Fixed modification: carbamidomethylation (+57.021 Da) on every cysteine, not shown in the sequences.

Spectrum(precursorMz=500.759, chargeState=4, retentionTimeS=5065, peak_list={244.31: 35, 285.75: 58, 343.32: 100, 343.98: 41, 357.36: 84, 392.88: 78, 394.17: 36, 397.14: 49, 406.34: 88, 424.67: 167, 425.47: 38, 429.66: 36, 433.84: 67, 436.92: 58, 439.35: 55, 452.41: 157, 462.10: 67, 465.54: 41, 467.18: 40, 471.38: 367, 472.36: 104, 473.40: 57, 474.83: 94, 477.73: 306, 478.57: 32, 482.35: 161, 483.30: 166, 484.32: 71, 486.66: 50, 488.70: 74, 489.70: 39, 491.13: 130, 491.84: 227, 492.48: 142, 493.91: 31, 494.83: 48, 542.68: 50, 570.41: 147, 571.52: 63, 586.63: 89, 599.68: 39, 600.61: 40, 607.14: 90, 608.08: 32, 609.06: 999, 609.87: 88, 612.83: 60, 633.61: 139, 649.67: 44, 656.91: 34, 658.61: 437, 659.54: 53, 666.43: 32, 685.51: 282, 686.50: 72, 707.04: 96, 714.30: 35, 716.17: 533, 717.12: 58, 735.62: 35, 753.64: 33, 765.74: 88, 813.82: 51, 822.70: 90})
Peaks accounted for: 244.31 y2 +PK, 357.36 y3 +L, 471.38 y4 +N, 570.41 y5 +V, 685.51 y6 +D, 343.32 y6^2+, 609.06 b12^2+, 658.61 b13^2+ +V, 716.17 b14^2+ +D, 765.74 b15^2+ +V, 822.70 b16^2+ +N, 707.04 b14-18^2+, 472.36 y4 13C, 571.52 y5 13C, 686.50 y6 13C
Ranked matches:
1) ISMPGFKGEGPDVDVNLPK: confident, 99%
Modifications: none
Molecular formula: C89H142N22O28S
Theoretical neutral mass: 1999.0085 Da
Bonds covered: 6 of 18
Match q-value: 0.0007
Protein's organism: Homo sapiens
Residues whose order the peaks leave open: I1-D12, P18-K19

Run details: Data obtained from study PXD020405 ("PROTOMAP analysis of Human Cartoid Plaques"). The specimen is from Homo sapiens. Experimental condition: material: carotid atherosclerotic plaque tissue; clinical group: carotid atherosclerosis; method: SDS-PAGE in-gel tryptic digest, label-free LC-MS/MS; fraction: gel band 1. Peptides were generated by digestion with trypsin. The technique used to fragment the peptides was CID. Fragment tolerance: 0.5 m/z.